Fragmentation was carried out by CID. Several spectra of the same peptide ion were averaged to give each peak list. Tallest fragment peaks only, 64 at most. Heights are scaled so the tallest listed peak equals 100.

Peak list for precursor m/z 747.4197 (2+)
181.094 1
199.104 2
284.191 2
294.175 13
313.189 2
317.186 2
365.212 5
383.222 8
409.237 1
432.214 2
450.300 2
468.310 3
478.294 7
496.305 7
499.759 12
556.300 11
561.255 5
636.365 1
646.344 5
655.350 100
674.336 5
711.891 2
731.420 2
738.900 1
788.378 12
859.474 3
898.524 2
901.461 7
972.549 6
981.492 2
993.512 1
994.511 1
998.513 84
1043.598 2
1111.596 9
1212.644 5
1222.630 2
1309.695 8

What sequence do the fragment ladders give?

Precursor m/z = 747.4197, charge = 2+, neutral mass = 1492.825 Da.

y series, read from the C-terminus, beginning at water plus a proton (19.018):
y? 317.186: +298.168 = an unresolved gap
y? 432.214: +115.028 = D
y? 561.255: +129.041 = E
y? 674.336: +113.081 = L/I
y? 788.378: +114.042 = N
y? 901.461: +113.083 = L/I
y? 998.513: +97.052 = P
y? 1111.596: +113.083 = L/I
y? 1212.644: +101.048 = T
y? 1309.695: +97.051 = P
How far from the last y ion to MH+? 184.14 = maybe A + L/I; order not shown

b series, N-terminal residue first, counted from a proton (1.007):
b? 383.222: +382.215 = an unresolved gap
b? 496.305: +113.083 = L/I

That gives <184.14>PTLPLNLED<298.168>; these steps do not settle the rest. Leu and Ile weigh the same, so both are written L.

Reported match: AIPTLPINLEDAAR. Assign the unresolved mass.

184.14 = AI (calculated 184.121)
298.168 = AAR (calculated 298.175)
Whole peptide: calculated 1492.825 Da, measured 1492.825.

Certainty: very strong
Assigned peaks: y3 (317.186), y4 (432.214), y5 (561.255), y6 (674.336), y7 (788.378), y8 (901.461), y9 (998.513), y9^2+ (499.759), y10 (1111.596), y10^2+ (556.300), y11 (1212.644), y12 (1309.695), y12^2+ (655.350), y13^2+ (711.891), b4 (383.222), b5 (496.305), y9-17 (981.492), y12-18^2+ (646.344), b4-18 (365.212), b5-18 (478.294), a5 (468.310), prec-17^2+ (738.900), internal PT-18 (181.094), internal PT (199.104), internal PTLP (409.237), internal PTLPIN (636.365)